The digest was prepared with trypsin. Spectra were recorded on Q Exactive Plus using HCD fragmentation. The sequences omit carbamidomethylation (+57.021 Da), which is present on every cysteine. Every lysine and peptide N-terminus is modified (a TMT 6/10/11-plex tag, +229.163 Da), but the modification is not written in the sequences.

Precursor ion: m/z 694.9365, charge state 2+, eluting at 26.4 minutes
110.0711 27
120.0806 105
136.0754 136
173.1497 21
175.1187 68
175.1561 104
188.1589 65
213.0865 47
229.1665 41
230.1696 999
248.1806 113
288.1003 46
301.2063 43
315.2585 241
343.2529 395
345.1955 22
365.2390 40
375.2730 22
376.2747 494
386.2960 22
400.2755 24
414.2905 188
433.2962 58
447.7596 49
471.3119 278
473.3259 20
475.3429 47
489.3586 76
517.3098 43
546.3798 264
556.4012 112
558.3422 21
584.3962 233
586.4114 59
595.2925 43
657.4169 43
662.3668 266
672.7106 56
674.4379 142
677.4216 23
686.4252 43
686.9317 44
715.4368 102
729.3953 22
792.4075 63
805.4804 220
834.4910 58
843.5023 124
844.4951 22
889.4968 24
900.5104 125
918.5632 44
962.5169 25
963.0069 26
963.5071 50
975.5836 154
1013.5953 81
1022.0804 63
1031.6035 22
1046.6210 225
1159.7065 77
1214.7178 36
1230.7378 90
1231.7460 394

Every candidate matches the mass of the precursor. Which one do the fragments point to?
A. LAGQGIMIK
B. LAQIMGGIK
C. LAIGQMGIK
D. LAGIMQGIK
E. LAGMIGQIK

Option D.

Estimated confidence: firm
What each peak is:
cleaved tag: 230.1696
a1+: 315.2585
b1+: 343.2529
y1+: 376.2747
a2+: 386.2960
b2+: 414.2905
b3+: 471.3119
y2+: 489.3586
y3+: 546.3798
a4+: 556.4012
b4+: 584.3962
y4-NH3+: 657.4169
y4+: 674.4379
p-NH3++: 686.4252
p-NH3++ isotope: 686.9317
b5+: 715.4368
y5+: 805.4804
b6+: 843.5023
b7+: 900.5104
y6+: 918.5632
y7+: 975.5836
b8+: 1013.5953
y8+: 1046.6210